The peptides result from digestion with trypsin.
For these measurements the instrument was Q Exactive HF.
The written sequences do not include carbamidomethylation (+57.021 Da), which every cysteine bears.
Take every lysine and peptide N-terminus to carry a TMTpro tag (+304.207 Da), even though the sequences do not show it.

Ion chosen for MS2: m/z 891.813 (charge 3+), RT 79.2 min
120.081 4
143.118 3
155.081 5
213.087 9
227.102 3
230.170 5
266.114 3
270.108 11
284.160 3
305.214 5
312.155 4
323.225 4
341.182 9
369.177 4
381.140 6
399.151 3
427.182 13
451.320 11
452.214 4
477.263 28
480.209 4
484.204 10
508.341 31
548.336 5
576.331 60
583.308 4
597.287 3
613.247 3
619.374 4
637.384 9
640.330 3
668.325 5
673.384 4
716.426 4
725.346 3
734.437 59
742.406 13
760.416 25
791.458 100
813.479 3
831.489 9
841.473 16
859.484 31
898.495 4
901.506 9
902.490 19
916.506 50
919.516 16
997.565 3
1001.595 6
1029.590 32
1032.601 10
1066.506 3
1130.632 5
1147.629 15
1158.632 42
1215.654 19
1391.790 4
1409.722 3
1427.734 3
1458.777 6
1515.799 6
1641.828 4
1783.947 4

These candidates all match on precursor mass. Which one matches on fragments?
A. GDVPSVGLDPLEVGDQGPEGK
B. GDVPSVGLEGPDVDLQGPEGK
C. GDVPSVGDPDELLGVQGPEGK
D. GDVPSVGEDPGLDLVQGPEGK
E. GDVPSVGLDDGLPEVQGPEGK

B, namely GDVPSVGLEGPDVDLQGPEGK. Ion matches (b and y): 13 for A, 21 for B, 12 for C, 13 for D and 14 for E.

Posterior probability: 99%
Peaks accounted for: internal-GP = 155.081, internal-PD = 213.087, internal-PE = 227.102, internal-GPD = 270.108, internal-VPS = 284.160, cleaved tag = 305.214, internal-DVP = 312.155, internal-PSVG = 341.182, internal-GPDV = 369.177, internal-EGPD = 399.151, internal-PDVD = 427.182, y1+ = 451.320, b2+ = 477.263, y2+ = 508.341, a3+ = 548.336, b3+ = 576.331, internal-PSVGLE = 583.308, y3-H2O+ = 619.374, y3+ = 637.384, internal-PDVDLQ = 668.325, b4+ = 673.384, y4-H2O+ = 716.426, y4+ = 734.437, b5-H2O+ = 742.406, b5+ = 760.416, y5+ = 791.458, a6+ = 831.489, b6-H2O+ = 841.473, b6+ = 859.484, b7-H2O+ = 898.495, y6-H2O+ = 901.506, y6-NH3+ = 902.490, b7+ = 916.506, y6+ = 919.516, a8+ = 1001.595, b8+ = 1029.590, y7+ = 1032.601, a9+ = 1130.632, y8+ = 1147.629, b9+ = 1158.632, b10+ = 1215.654, b12-H2O+ = 1409.722, b12+ = 1427.734, y11+ = 1458.777, y12+ = 1515.799, b14+ = 1641.828